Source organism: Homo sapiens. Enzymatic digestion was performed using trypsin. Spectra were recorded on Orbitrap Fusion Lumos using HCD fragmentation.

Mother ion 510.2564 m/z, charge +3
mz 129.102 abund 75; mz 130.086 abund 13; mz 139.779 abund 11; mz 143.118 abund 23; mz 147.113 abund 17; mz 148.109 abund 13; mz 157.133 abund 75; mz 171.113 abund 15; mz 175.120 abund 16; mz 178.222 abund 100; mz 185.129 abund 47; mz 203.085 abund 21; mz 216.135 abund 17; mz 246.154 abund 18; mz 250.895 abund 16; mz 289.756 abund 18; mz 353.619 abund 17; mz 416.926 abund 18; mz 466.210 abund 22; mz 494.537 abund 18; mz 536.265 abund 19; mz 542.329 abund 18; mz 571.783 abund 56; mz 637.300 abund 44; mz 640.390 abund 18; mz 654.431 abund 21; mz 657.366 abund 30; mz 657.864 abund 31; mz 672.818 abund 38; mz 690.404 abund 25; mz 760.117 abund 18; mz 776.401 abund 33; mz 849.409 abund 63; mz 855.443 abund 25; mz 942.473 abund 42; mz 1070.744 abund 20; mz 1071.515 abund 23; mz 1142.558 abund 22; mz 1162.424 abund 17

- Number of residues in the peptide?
  13 residues long.

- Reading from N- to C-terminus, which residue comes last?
  Arginine [R].

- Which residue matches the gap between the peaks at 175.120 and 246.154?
  The separation is 71.034, consistent with alanine (A) at residue mass 71.037.

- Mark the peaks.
  y1 = 175.12 | y2 = 246.15 | y6 = 855.44 | y7 = 942.47 | y8 = 1071.52 | y8^2+ = 536.27 | y9 = 1142.56 | y9^2+ = 571.78 | y10^2+ = 637.30 | y11^2+ = 672.82 | b2 = 185.13 | a2 = 157.13

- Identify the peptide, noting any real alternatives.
  ALAMAESTEK[GG]HAR [0.99]